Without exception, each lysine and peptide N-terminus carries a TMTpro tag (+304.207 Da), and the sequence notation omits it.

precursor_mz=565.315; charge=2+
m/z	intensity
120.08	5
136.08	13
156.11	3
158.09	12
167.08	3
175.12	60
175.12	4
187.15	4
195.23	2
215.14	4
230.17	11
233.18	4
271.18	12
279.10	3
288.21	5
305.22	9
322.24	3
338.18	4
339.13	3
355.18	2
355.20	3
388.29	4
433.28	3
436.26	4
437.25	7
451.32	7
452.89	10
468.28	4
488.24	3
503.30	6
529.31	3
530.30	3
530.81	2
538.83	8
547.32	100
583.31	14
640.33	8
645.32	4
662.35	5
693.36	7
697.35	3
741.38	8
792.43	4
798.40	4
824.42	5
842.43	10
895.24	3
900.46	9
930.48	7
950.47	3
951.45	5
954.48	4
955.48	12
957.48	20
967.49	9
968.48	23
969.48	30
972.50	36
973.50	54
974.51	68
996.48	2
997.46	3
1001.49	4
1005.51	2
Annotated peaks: y1 175.12 | y2 288.21 | y5 547.32 | y6 662.35 | b1 468.28 | b2 583.31 | b3 640.33 | b4 741.38 | b5 842.43 | y1-NH3 158.09 | y2-NH3 271.18 | y5-H2O 529.31 | y5-NH3 530.30 | y6-NH3 645.32 | b5-H2O 824.42 | immonium Y 136.08 | tag ion 305.22
Likeliest peptide: YDGTTLR
Confidence in the match: 0.99
Modified residues: only the fixed ones; Explained intensity: 40%; Cleavages seen: 6 of 6; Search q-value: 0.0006; Organism: Mus musculus; Neutral mass: 1128.615 Da

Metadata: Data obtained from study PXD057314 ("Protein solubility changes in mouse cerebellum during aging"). Source species: Mus musculus. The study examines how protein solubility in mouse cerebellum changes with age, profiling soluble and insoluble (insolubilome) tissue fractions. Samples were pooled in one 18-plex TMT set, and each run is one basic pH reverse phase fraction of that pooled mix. The sample: run type: fraction series; material: cerebellum; fraction: 54. The protein sample was treated with trypsin for digestion. MS instrument: Orbitrap Exploris 480 | fragmentation: HCD.